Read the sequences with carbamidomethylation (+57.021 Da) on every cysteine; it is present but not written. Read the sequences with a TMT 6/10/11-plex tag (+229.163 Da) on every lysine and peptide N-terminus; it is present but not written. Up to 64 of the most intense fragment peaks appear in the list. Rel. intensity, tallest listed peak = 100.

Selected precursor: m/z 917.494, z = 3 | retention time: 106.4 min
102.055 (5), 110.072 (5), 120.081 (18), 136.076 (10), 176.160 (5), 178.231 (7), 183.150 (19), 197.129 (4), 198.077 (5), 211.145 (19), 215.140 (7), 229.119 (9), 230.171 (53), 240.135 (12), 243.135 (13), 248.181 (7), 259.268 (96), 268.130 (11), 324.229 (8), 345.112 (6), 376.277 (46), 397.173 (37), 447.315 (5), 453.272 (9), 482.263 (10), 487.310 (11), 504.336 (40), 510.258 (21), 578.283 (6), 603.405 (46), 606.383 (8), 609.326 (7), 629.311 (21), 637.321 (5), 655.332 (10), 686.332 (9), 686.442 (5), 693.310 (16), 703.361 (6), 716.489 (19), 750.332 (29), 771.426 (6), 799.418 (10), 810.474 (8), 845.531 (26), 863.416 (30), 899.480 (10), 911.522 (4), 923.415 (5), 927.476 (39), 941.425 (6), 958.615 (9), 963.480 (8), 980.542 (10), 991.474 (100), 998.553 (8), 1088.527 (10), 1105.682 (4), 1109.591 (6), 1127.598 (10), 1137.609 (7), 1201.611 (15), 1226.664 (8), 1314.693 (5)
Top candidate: M(+15.99)SNDGLQPLIESDFIEIVQK
Certainty: 0.99
Elemental formula: C116[13C]8H202N26[15N]2O39S
Calculated mass: 2749.4614 Da
Bonds covered: 15 of 19
Species: Bacillus subtilis
Order taken from the database: M1-N3, E11-D13
Peak annotations:
991.474 → b7
230.171 → intact tag
376.277 → y1
603.405 → y3
504.336 → y2
927.476 → b7-CH4SO
863.416 → b6
750.332 → b5
845.531 → y5
629.311 → b4-CH4SO
716.489 → y4
211.145 → internal PL
183.150 → internal PL-CO
120.081 → immonium F
693.310 → b4
1201.611 → b9
243.135 → internal IE
487.310 → y2-NH3
799.418 → b6-CH4SO
1088.527 → b8
655.332 → internal PLIESD
958.615 → y6
686.332 → b5-CH4SO
453.272 → internal PLIE
963.480 → a7
324.229 → internal PLI
1137.609 → b9-CH4SO
215.140 → internal IE-CO
578.283 → b3
102.055 → immonium E
1314.693 → b10
1105.682 → y7

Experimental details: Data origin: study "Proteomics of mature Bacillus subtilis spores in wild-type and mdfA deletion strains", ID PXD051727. Species: Bacillus subtilis PY79. Sample conditions: strain: PY79; material: mature spores; extract: high pH reversed-phase peptide fraction; fraction: 4. Protease used: trypsin. The mass spectrometer was Orbitrap Fusion.